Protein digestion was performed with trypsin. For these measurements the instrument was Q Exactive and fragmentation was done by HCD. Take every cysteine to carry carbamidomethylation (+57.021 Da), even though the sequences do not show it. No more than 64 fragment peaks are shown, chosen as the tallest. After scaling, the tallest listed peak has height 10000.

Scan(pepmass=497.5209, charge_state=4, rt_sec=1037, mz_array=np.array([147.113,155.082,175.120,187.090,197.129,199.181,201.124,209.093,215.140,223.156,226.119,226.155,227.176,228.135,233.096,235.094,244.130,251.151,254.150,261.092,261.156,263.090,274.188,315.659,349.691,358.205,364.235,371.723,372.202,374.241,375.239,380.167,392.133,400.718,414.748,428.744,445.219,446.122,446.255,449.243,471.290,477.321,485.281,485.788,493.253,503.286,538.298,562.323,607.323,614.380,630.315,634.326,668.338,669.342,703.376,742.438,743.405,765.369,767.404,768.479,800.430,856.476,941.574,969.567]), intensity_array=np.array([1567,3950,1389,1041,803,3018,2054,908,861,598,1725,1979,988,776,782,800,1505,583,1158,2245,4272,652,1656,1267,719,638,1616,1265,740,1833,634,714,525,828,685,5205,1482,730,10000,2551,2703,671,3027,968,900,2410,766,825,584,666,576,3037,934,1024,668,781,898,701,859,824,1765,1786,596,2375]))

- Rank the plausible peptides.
  LLHIHQNIPGVMMEINK, probability 99%

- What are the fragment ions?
  b7 2+ = 428.744, y2 = 261.156, y5 = 634.326, a2 = 199.181, y4 = 503.286, b8 = 969.567, y3 = 374.241, b7 = 856.476, b3 = 364.235, y1 = 147.113, y2-NH3 = 244.130, b6 2+ = 371.723, int. PGV = 254.150, b2 = 227.176, int. IHQN = 493.253, b10 2+ = 562.323, b6 = 742.438, int. HQN = 380.167, y6 = 765.369, b4 = 477.321, b5 = 614.380, a8 = 941.574, int. MME = 392.133

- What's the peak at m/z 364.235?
  At m/z 364.235 the ion is b3, which denotes the first 3 residues (LLH), charge 1+.